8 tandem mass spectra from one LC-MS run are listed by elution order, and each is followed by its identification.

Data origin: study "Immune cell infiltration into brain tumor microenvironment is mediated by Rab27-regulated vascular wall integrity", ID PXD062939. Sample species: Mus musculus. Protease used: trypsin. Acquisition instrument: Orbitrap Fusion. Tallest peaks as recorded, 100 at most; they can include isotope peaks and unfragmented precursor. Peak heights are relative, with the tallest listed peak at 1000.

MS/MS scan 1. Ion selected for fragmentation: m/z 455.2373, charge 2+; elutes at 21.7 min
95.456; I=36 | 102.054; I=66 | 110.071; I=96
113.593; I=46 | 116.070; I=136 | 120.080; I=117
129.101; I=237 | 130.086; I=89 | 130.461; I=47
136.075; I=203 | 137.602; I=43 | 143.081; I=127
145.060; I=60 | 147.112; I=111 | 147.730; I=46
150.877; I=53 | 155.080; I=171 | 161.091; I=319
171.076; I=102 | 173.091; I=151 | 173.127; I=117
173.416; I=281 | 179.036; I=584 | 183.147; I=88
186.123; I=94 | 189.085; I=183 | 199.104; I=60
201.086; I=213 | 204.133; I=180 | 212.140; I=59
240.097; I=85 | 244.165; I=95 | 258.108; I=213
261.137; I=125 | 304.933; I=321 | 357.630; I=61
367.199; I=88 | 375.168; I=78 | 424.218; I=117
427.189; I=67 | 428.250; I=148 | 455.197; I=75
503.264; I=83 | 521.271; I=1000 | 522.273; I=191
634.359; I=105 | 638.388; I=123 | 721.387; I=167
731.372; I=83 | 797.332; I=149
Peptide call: TSSLPGYGK [0.99]
Calculated monoisotopic mass: 908.4603 Da | Precursor mass error: -0.3 ppm | Share of listed intensity explained: 50% | Order taken from the database: T1-S2
Fragment ions:
mz,ion
129.101,y1-H2O
130.086,y1-NH3
136.075,imm Y
147.112,y1
155.080,internal PG
161.091,a2
171.076,b2-H2O
186.123,y2-H2O
189.085,b2
204.133,y2
258.108,b3-H2O
261.137,y5++
367.199,y3
375.168,internal PGYG
424.218,y4
521.271,y5
522.273,y5 13C
634.359,y6
721.387,y7

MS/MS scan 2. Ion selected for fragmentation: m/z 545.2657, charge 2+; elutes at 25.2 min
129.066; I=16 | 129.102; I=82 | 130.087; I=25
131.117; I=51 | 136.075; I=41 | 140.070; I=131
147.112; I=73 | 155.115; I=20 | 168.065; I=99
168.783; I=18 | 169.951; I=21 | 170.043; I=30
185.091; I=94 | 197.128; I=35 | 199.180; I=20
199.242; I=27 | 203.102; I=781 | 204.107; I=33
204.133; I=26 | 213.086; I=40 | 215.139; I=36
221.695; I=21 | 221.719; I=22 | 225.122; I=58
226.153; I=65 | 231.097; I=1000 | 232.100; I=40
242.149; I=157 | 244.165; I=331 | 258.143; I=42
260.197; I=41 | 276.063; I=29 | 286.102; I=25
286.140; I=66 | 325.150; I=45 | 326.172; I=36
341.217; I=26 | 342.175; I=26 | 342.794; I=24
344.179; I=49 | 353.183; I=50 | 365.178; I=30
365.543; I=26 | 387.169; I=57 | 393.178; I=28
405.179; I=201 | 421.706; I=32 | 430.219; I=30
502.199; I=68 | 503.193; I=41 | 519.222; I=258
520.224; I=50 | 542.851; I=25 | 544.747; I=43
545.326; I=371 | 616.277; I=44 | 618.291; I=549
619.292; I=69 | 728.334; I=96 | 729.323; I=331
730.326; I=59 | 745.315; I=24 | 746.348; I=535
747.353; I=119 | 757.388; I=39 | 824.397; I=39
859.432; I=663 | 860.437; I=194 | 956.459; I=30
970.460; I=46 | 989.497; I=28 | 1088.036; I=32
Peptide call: TEIQVNC[+58.0055]PK [0.90]
Fragment ions:
mz,ion
129.102,y1-H2O
130.087,y1-NH3
147.112,y1
203.102,a2
204.107,a2 13C
213.086,b2-H2O
226.153,y2-H2O
231.097,b2
232.100,b2 13C
242.149,internal IQ
244.165,y2
276.063,internal NC[+58.0055]
326.172,b3-H2O
341.217,internal IQV
342.175,internal QVN
344.179,b3
387.169,y3-H2O
405.179,y3
421.706,y7-NH3++
430.219,y7++
502.199,y4-NH3
503.193,internal QVNC[+58.0055]
519.222,y4
520.224,y4 13C
618.291,y5
619.292,y5 13C
729.323,y6-NH3
730.326,y6-NH3 13C
746.348,y6
747.353,y6 13C
859.432,y7
860.437,y7 13C
970.460,y8-H2O

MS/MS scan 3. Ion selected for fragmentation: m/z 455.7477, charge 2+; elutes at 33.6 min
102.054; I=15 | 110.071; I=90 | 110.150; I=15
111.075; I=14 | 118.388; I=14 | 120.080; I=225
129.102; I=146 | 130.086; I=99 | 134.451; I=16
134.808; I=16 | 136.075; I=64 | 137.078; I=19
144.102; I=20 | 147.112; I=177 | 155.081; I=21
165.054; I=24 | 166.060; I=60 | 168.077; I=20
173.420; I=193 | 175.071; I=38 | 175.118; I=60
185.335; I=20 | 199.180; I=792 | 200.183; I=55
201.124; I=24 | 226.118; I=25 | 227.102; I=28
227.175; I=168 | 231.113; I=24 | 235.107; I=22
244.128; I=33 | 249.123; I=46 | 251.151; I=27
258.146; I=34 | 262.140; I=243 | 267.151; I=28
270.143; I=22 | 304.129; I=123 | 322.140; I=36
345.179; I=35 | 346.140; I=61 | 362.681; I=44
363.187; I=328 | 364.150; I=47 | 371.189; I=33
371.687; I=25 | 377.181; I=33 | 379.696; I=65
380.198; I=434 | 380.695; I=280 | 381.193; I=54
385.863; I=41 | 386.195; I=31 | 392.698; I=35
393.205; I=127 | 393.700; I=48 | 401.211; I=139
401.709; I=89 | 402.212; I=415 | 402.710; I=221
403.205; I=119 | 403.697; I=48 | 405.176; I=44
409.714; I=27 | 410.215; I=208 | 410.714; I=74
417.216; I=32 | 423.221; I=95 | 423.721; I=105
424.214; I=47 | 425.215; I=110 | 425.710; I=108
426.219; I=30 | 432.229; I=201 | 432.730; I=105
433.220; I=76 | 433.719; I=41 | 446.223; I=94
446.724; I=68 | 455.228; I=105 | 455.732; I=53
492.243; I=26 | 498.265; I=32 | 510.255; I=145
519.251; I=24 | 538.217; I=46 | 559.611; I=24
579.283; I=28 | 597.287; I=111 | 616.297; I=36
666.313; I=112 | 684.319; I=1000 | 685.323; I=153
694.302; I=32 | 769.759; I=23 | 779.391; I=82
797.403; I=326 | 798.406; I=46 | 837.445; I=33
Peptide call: ILSSFTDK [0.99]
Calculated monoisotopic mass: 909.4807 Da | Precursor mass error: +0.1 ppm | Share of listed intensity explained: 48% | Order taken from the database: none
Fragment ions:
mz,ion
120.080,imm F
129.102,y1-H2O
130.086,y1-NH3
147.112,y1
175.071,internal SS
199.180,a2
200.183,a2 13C
201.124,internal LS
227.175,b2
231.113,internal FT-H2O
235.107,internal SF
244.128,y2-H2O
249.123,internal FT
262.140,y2
304.129,internal SSF-H2O
322.140,internal SSF
345.179,y3-H2O
346.140,internal FTD-H2O
363.187,y3
364.150,internal FTD
492.243,y4-H2O
510.255,y4
597.287,y5
666.313,y6-H2O
684.319,y6
685.323,y6 13C
779.391,y7-H2O
797.403,y7
798.406,y7 13C

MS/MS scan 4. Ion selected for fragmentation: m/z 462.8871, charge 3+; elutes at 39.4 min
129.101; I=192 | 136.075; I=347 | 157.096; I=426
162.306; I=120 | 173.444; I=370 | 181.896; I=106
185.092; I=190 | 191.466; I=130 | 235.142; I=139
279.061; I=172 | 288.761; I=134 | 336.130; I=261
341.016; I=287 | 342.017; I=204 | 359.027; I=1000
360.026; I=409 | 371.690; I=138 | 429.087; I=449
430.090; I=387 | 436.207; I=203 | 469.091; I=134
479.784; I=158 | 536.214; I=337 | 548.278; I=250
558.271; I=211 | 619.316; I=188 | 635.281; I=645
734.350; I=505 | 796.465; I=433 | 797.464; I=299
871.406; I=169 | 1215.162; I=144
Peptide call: SPSPFHVVAEC[+58.0055]R [0.90]
Fragment ions:
mz,ion
157.096,a2
185.092,b2
336.130,y2
436.207,y7++
536.214,y4
558.271,y9++
635.281,y5
734.350,y6
871.406,y7

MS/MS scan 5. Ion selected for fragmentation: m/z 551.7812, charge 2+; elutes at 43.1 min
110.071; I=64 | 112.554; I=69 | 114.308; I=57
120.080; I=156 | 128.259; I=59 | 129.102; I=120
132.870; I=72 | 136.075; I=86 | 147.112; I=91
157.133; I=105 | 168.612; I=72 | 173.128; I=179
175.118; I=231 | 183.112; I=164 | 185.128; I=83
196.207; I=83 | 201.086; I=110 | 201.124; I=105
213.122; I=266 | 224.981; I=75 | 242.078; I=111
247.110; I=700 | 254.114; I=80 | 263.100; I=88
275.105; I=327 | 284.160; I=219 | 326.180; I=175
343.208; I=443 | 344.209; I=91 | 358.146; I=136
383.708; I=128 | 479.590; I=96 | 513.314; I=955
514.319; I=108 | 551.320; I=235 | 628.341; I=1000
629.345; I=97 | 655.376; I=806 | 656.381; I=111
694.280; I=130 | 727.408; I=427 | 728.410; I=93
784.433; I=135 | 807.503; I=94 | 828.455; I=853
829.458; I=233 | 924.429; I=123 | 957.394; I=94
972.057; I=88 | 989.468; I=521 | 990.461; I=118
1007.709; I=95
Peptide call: IC[+58.0055]TVDGIPAR [0.90]
Fragment ions:
mz,ion
173.128,internal TV-CO
175.118,y1
183.112,internal TV-H2O
201.124,internal TV
247.110,a2
275.105,b2
326.180,y3-NH3
343.208,y3
344.209,y3 13C
358.146,b3-H2O
513.314,y5
514.319,y5 13C
628.341,y6
629.345,y6 13C
727.408,y7
728.410,y7 13C
828.455,y8
829.458,y8 13C
989.468,y9

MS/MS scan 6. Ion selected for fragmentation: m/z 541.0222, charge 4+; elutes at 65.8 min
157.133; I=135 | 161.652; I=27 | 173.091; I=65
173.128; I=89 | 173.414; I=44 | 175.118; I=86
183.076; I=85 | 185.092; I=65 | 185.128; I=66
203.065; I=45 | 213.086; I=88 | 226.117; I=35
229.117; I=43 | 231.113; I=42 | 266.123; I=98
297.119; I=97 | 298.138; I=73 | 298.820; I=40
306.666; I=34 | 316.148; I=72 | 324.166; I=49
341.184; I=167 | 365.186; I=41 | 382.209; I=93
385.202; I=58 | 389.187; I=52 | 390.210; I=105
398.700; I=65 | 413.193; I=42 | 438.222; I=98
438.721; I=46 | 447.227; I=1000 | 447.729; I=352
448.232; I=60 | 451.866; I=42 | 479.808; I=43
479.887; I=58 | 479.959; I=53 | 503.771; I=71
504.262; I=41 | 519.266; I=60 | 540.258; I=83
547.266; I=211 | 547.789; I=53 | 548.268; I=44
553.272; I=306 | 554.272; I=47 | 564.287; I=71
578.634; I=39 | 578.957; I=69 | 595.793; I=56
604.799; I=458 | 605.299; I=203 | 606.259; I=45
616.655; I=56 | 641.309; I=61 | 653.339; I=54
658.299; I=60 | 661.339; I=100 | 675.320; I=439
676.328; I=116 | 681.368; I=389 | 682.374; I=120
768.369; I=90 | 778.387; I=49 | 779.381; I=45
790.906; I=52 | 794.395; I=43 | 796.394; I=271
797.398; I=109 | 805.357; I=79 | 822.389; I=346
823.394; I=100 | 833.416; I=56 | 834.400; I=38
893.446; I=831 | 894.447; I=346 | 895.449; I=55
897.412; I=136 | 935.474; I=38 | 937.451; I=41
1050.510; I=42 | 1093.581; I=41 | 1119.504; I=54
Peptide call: EANIHQFIDSLPDKYNTR [0.99]
Calculated monoisotopic mass: 2160.0600 Da | Precursor mass error: -0.1 ppm | Share of listed intensity explained: 76% | Order taken from the database: E1-F7, D9-S10, N16-T17
Fragment ions:
mz,ion
173.091,a2
175.118,y1
183.076,b2-H2O
185.092,internal PD-CO
203.065,internal DS
213.086,internal PD
229.117,internal ID
266.123,internal HQ
297.119,b3-H2O
298.138,internal IDS-H2O
316.148,internal IDS
341.184,y5++
390.210,y3
398.700,y6++
413.193,internal HQF
438.222,y7-H2O++
438.721,y7-H2O++ 13C
447.227,y7++
447.729,y7++ 13C
448.232,y7++ 13C2
503.771,y8++
547.266,b5-H2O
548.268,b5-H2O 13C
553.272,y4
554.272,y4 13C
595.793,y10-H2O++
604.799,y10++
605.299,y10++ 13C
661.339,y11++
675.320,b6-H2O
676.328,b6-H2O 13C
681.368,y5
682.374,y5 13C
778.387,y6-H2O
796.394,y6
797.398,y6 13C
822.389,b7-H2O
823.394,b7-H2O 13C
893.446,y7
894.447,y7 13C
895.449,y7 13C2
935.474,b8-H2O
1050.510,b9-H2O

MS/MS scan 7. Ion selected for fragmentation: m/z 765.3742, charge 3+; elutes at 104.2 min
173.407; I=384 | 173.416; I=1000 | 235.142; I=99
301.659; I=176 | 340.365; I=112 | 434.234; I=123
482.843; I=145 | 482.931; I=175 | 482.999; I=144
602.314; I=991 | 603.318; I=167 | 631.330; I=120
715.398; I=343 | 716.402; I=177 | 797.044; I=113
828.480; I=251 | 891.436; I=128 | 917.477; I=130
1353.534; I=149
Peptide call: VYEGSILEADC[+58.0055]DILIPAASEK [0.90]
Fragment ions:
mz,ion
235.142,a2
301.659,y6++
602.314,y6
603.318,y6 13C
715.398,y7
716.402,y7 13C
828.480,y8
891.436,b8
1353.534,b12

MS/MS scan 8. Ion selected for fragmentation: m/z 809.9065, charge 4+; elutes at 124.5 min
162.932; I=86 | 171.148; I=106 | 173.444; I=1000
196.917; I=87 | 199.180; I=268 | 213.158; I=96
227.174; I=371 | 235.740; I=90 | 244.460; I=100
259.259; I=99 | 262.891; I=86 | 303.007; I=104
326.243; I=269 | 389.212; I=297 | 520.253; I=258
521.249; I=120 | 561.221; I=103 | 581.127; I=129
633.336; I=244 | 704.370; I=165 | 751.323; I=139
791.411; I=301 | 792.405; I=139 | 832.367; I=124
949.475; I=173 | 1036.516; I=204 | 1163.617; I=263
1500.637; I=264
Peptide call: LLVVYPWTQRYFDSFGDLSSASAIMGNAK [0.90]
Calculated monoisotopic mass: 3235.6012 Da | Precursor mass error: -1.3 ppm | Share of listed intensity explained: 47% | Order taken from the database: V4-L18, S20-A21, G26-K29
Fragment ions:
mz,ion
199.180,a2
213.158,internal LV
227.174,b2
326.243,b3
389.212,y4
520.253,y5
633.336,y6
704.370,y7
791.411,y8
949.475,y10
1036.516,y11